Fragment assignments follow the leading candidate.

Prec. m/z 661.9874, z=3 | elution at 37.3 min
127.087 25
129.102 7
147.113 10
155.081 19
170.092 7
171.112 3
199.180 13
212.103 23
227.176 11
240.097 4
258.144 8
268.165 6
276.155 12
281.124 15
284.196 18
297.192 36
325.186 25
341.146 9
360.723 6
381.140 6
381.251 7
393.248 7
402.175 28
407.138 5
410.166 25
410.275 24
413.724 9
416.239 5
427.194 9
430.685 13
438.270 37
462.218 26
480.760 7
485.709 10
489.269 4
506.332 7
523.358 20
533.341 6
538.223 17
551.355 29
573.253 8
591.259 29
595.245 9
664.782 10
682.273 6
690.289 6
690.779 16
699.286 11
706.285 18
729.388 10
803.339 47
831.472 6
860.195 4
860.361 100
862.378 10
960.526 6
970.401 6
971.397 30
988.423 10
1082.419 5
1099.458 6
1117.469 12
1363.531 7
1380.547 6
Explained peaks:
* 147.11 = y1
* 276.16 = y2
* 462.22 = y4
* 591.26 = y5
* 706.29 = y6
* 803.34 = y7
* 402.18 = y7++
* 860.36 = y8
* 430.69 = y8++
* 988.42 = y9
* 1117.47 = y10
* 155.08 = b2
* 212.10 = b3
* 325.19 = b4
* 438.27 = b5
* 551.36 = b6
* 129.10 = y1-H2O
* 258.14 = y2-H2O
* 573.25 = y5-H2O
* 970.40 = y9-H2O
* 971.40 = y9-NH3
* 485.71 = y9-H2O++
* 1099.46 = y10-H2O
* 664.78 = y12-H2O++
* 533.34 = b6-H2O
* 127.09 = a2
* 297.19 = a4
* 410.28 = a5
* 523.36 = a6
* 171.11 = int GL
* 199.18 = int LI-CO
* 227.18 = int LI
* 268.17 = int PGL
* 284.20 = int GLI
* 381.25 = int PGLI
Match: GPGLIISTQEQGPDEGEEK
Confidence: 99%
Also possible: none close
Formula: C83H134N22O34 | Calculated mass: 1982.9433 Da | Mass error: -1.5 ppm | Matched intensity: 74% | Bonds covered: 14 of 18

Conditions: The sample is from Homo sapiens. The peptides result from digestion with trypsin. Fragmentation was carried out by HCD.